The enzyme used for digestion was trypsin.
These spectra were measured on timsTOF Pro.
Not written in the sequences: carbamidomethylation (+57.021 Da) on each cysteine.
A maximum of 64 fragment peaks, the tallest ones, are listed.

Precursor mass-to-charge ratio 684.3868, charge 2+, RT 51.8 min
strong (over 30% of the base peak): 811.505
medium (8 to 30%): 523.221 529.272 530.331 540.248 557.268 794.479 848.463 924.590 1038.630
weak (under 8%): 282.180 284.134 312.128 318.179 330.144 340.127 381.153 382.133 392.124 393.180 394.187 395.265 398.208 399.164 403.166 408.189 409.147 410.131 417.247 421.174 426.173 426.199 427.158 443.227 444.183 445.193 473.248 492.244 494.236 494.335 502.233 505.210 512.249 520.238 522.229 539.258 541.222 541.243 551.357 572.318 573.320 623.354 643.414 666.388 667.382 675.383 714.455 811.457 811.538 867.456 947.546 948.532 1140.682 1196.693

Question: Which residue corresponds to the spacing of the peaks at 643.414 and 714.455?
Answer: The difference is 71.041, which corresponds to alanine (A), residue mass 71.037.

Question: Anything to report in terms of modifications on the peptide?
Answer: No reportable modification.

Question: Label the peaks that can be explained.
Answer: y3 +GNK (318.179), y4 +V (417.247), y5 +L (530.331), y6 +I (643.414), y7 +A (714.455), y8 +P (811.505), y9 +I (924.590), y10 +N (1038.630), y12 +GT (1196.693), b4 (330.144), b5 +N (444.183), b6 +I (557.268), y8-NH3 (794.479), b4-H2O (312.128), b5-H2O (426.173), b5-NH3 (427.158), b6-H2O (539.258), b6-NH3 (540.248), a6 (529.272), parent-H2O++ (675.383), internal IPA (282.180), internal IPAI (395.265), internal PAILV (494.335), internal PAILVG (551.357)

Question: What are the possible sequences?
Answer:
* NGGTNIPAILVGNK, 0.99